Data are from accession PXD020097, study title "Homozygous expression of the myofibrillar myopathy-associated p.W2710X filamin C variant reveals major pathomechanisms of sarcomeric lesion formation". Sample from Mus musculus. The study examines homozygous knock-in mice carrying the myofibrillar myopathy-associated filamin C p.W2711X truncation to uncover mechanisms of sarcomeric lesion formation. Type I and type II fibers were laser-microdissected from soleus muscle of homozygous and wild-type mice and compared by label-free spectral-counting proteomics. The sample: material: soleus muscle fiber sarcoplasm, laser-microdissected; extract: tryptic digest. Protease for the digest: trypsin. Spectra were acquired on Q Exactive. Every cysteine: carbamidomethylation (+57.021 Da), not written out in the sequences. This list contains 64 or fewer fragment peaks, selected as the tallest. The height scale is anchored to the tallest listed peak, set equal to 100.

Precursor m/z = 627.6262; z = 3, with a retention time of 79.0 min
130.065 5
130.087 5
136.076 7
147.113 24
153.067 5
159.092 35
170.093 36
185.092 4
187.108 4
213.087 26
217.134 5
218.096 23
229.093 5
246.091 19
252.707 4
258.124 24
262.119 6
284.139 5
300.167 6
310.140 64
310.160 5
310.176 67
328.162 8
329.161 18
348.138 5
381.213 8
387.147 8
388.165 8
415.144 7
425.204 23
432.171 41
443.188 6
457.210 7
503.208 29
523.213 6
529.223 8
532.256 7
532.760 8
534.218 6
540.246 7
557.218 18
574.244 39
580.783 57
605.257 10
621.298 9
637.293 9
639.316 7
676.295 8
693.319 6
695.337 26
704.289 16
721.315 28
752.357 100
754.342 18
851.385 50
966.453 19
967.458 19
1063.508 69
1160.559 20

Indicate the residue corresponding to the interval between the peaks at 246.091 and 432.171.
The step is 186.080; tryptophan (W) has residue mass 186.079 and matches it.

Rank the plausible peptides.
1. NMWAAFPPDVGGNVDYK (prob. 99%)

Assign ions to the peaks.
y1	147.11
y2	310.18
y3	425.20
y6	695.34
y7	752.36
y9	966.45
y10	1063.51
y10^2	532.26
y11	1160.56
y11^2	580.78
b2	246.09
b3	432.17
b4	503.21
b5	574.24
b6	721.32
y1-NH3	130.09
b3-NH3	415.14
b5-NH3	557.22
b6-NH3	704.29
a2	218.10
a6	693.32
int PD-CO	185.09
int PD	213.09
int GGN	229.09
int WA	258.12
int PPD	310.14
int VGGN	328.16
int WAA	329.16
int FPPD	457.21
int PDVGGN	540.25
immonium Y	136.08
immonium W	159.09
y10^2 isotope	532.76
y9 isotope	967.46

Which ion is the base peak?
Identity of m/z 752.357: y7 - the last 7 residues (GGNVDYK), charge 1+.

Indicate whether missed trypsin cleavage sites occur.
None present.

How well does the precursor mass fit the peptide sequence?
The mass error is +0.2 ppm, as the calculated m/z is 627.6260.

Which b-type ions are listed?
b2, b3, b4, b5 and b6.